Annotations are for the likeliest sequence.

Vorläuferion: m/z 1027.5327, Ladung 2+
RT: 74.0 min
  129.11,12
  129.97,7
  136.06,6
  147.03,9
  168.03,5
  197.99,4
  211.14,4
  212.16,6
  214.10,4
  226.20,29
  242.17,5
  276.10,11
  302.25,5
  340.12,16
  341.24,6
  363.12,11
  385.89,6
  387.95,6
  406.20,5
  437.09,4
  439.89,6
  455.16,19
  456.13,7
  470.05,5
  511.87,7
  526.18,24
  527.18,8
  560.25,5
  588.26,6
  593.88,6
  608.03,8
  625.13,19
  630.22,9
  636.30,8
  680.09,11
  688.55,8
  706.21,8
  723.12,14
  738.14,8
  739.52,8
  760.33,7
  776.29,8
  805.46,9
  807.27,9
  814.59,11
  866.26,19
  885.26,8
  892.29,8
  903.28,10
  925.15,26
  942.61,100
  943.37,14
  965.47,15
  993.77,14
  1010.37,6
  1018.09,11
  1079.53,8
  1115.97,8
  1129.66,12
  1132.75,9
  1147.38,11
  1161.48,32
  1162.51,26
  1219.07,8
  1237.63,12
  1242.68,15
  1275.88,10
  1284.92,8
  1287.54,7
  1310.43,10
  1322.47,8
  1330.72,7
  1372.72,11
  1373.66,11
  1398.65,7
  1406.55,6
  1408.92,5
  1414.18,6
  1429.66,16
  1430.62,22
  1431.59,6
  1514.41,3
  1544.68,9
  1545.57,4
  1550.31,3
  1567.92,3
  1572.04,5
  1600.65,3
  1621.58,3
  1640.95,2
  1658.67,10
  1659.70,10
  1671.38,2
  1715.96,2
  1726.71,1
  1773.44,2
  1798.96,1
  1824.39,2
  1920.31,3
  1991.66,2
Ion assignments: 129.11 [y1-H2O], 136.06 [Y immonium], 147.03 [y1], 276.10 [y2], 363.12 [y3], 526.18 [y4], 527.18 [y4 iso1], 625.13 [b6 or y5], 866.26 [y7], 942.61 [y17 2+], 965.47 [y8], 1161.48 [y10], 1162.51 [y10 iso1], 1372.72 [y12], 1373.66 [y12 iso1], 1429.66 [y13 or b14], 1544.68 [y14], 1545.57 [y14 iso1], 1658.67 [y15], 1659.70 [y15 iso1]
Peptide call: AVPQNDGPNPVVQIVYSEK
Probability correct: 0.99
Mods: none
Molecular formula: C91H144N24O30
Precursor error: +1.4 ppm
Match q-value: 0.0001
Protein: Protein farnesyltransferase/geranylgeranyltransferase type-1 subunit alpha (XELAEV_18009694mg, A0A974DU28)
Protein positions: 70-88
Observed mass: 2053.051 Da
Residues whose order the peaks leave open: A1-V2, P3-Q4, D6-G7, P8-N9, P10-V11, Q13-V15

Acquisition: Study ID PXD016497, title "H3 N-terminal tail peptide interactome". Sampled organism(s): Xenopus laevis. Experimental condition: material: egg extract; extract: biotinylated H3.3 N-terminal tail peptide pull-down, streptavidin beads. enzyme=trypsin. Precursors were fragmented using HCD; instrument: Orbitrap Fusion. The fragment scans are low resolution (about ±0.5 m/z).